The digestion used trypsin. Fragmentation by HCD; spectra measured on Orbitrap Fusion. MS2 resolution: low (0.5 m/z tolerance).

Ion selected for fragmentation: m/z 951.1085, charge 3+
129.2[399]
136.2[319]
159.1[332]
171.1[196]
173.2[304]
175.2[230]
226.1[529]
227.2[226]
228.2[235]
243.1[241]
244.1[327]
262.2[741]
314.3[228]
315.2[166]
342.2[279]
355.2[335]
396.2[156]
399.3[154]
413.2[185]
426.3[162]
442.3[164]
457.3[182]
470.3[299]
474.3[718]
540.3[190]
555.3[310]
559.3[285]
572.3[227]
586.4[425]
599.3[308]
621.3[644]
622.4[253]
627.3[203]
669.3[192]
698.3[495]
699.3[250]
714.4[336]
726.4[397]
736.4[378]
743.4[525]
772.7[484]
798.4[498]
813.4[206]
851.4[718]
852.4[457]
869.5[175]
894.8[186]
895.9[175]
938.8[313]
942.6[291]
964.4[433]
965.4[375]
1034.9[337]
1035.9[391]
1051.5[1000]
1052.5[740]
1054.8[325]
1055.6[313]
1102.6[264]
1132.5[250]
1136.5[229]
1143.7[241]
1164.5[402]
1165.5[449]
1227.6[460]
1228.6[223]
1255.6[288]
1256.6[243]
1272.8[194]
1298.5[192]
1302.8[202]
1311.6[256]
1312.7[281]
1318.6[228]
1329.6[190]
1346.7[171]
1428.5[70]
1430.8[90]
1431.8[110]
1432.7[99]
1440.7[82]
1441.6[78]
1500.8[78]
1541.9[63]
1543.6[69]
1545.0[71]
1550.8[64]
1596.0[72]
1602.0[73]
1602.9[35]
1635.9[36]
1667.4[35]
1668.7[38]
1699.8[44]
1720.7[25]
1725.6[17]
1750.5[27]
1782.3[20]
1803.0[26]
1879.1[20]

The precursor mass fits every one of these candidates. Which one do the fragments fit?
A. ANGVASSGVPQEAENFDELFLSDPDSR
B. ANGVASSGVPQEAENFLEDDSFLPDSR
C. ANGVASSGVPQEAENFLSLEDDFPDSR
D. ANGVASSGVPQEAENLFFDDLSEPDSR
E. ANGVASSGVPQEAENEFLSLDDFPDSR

E fits best. Matched b and y ions stand at 12 for A, 12 for B, 15 for C, 11 for D and 19 for E.

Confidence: firm
Interpreted peaks: 175.2: y(1) +R; 262.2: y(2) +S; 474.3: y(4) +PD; 621.3: y(5) +F; 736.4: y(6) +D; 851.4: y(7) +D; 426.3: y(7)++; 964.4: y(8) +L; 1051.5: y(9) +S; 1164.5: y(10) +L; 1311.6: y(11) +F; 1440.7: y(12) +E; 942.6: y(16)++; 1054.8: y(18)++ +PQ; 1255.6: y(23)++; 243.1: b(3) +ANG; 342.2: b(4) +V; 413.2: b(5) +A; 743.4: b(9); 457.3: y(4)-NH3; 226.1: b(3)-NH3; 396.2: b(5)-NH3; 627.3: b(8)-NH3; 559.3: a(7); 622.4: y(5) M+1; 852.4: y(7) M+1; 1052.5: y(9) M+1; 1441.6: y(12) M+1